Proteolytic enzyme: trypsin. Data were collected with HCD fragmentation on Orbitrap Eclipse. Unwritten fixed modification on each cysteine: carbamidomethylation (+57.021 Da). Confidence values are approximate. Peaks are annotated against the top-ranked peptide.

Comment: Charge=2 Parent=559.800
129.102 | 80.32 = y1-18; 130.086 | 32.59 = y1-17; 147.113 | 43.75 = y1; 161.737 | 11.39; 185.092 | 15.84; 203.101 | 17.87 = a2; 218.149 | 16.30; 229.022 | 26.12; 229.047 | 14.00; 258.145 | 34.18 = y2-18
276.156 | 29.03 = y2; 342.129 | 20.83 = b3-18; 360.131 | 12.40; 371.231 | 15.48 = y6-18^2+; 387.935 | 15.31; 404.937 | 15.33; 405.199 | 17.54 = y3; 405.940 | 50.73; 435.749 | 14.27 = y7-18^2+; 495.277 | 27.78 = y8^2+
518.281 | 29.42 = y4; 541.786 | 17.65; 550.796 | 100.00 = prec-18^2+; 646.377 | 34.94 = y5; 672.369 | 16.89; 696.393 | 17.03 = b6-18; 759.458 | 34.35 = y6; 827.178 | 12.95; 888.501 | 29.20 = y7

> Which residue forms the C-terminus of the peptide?
Lysine, K.

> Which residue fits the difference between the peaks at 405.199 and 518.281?
The match is leucine or isoleucine (L/I): gap 113.082, residue mass 113.084.

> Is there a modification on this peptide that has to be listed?
The answer is no.

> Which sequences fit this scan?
{"ETELKLEEK": 0.99}

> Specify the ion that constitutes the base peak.
m/z 550.796 is labelled prec-18^2+, which refers to the whole peptide after loss of water.